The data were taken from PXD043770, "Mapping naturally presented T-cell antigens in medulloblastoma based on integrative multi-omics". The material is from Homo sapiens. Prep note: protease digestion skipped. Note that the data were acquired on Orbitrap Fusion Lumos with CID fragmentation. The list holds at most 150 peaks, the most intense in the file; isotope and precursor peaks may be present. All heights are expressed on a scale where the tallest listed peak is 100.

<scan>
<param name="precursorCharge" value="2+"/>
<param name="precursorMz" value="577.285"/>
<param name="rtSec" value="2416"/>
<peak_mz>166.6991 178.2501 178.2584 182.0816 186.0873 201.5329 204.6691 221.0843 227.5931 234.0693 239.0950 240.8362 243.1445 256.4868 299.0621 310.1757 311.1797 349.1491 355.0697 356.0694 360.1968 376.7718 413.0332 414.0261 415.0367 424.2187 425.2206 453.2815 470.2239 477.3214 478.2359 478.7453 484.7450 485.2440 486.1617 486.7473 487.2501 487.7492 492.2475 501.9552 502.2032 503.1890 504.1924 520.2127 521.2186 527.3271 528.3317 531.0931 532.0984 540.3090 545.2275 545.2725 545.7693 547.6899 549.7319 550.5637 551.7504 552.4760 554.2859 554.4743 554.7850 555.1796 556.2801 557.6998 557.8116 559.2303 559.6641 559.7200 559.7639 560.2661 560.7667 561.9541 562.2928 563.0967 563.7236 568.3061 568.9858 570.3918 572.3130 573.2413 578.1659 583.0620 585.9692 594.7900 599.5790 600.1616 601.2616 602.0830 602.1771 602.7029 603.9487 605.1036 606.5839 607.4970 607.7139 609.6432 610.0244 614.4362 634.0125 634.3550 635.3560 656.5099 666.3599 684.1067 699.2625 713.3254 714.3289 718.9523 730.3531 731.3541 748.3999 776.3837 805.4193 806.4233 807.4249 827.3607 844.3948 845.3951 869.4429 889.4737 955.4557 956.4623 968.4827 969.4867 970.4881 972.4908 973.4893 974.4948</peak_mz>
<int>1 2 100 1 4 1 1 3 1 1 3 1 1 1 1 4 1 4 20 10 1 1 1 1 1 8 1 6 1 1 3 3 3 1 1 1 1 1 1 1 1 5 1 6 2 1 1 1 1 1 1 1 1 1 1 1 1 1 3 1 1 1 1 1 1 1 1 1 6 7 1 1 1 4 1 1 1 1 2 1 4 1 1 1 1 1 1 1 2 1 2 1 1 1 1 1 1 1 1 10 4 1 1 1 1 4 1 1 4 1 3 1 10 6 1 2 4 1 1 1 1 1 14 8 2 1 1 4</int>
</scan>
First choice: GQYGNPLNKY
Chance of being right: 99%
Elemental formula: C52H76N14O16 | Monoisotopic mass: 1152.5564 Da | Source protein: Disintegrin and metalloproteinase domain-containing protein 10 (ADAM10, O14672) | Location: 19-28 | Neutral mass: 1152.555 Da | Residues the ladder does not order: G1-Q2, P6-L7
Annotated peaks: 968.4827 [y8], 634.3550 [y5], 805.4193 [y7], 969.4867 [y8+i], 424.2187 [y3], 453.2815 [internal PLNK], 520.2127 [b5], 806.4233 [y7+i], 503.1890 [b5-NH3], 635.3560 [y5+i], 349.1491 [b3], 310.1757 [y2], 713.3254 [b7-NH3], 730.3531 [b7], 844.3948 [b8], 186.0873 [b2], 484.7450 [y8(2+)], 478.2359 [b9-NH3(2+)], 748.3999 [y6], 970.4881 [y8+2i], 827.3607 [b8-NH3], 521.2186 [b5+i], 845.3951 [b8+i], 955.4557 [b9-NH3], 807.4249 [y7+2i], 972.4908 [b9], 485.2440 [y8(2+)+i], 973.4893 [b9+i], 504.1924 [b5-NH3+i], 731.3541 [b7+i], 956.4623 [b9-NH3+i], 182.0816 [y1], 714.3289 [b7-NH3+i], 486.7473 [b9(2+)], 425.2206 [y3+i], 311.1797 [y2+i], 502.2032 [b5-H2O]